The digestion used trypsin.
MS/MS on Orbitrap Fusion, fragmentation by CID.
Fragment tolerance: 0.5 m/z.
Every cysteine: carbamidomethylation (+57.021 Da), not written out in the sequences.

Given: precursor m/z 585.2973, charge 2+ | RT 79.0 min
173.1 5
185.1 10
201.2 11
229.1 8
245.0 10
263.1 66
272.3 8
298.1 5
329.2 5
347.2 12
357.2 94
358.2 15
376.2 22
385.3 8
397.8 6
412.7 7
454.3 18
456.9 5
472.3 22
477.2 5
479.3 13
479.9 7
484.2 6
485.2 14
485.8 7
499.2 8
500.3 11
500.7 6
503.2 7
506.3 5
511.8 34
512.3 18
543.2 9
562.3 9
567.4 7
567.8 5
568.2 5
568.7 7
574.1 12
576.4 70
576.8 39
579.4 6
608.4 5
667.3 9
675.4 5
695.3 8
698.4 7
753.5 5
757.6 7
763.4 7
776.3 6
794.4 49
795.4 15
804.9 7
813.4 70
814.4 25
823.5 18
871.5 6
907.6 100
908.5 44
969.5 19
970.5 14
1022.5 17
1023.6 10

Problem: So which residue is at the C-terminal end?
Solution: Residue: glutamate (E).

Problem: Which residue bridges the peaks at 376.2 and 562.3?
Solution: The gap is 186.1, which matches tryptophan (W), residue mass 186.1.

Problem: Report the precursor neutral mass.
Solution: First m/z − 1.00728, then × 2: 1168.580 Da.

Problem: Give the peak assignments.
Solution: a2 173.1; b2 201.2; y2-18 245.0; y2 263.1; a3 329.2; b3 357.2; y3 376.2; b4 454.3; y8^2+ 485.2; b9^2+ 511.8; y4 562.3; p-18^2+ 576.4; b6 608.4; y6-18 698.4; b7-18 776.3; b7 794.4; b7 isotope 795.4; y7 813.4; y7 isotope 814.4; b8 907.6; b8 isotope 908.5; y8 969.5; y8 isotope 970.5; b9 1022.5; b9 isotope 1023.6

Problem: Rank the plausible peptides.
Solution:
- SLRPPGWIDE | confident

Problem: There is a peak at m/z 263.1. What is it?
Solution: It is y2 at m/z 263.1: the last 2 residues (DE), charge 1+.

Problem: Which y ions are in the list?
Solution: y2, y3, y4, y7 and y8.